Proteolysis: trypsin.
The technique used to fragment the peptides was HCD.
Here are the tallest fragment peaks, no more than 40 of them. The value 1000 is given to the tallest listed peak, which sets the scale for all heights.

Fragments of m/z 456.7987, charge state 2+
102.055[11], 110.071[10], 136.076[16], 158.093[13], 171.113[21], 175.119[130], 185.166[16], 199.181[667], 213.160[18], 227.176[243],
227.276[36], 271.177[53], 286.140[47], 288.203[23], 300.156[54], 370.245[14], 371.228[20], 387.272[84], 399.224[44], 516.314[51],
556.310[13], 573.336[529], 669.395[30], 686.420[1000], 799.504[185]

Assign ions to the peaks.
y1 (175.119); y2 (288.203); y3 (387.272); y4 (516.314); y5 (573.336); y6 (686.420); y7 (799.504); b2 (227.176); y1-NH3 (158.093); y2-NH3 (271.177); y3-NH3 (370.245); y5-NH3 (556.310); y6-NH3 (669.395); a2 (199.181); int(LG) (171.113); int(VI-CO) (185.166); int(VI) (213.160); int(GEV) (286.140); int(LGE) (300.156); int(LGEV) (399.224); imm. E (102.055)

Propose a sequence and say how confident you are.
LLLGEVIR [99%]

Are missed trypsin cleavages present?
None present.

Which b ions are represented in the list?
b2.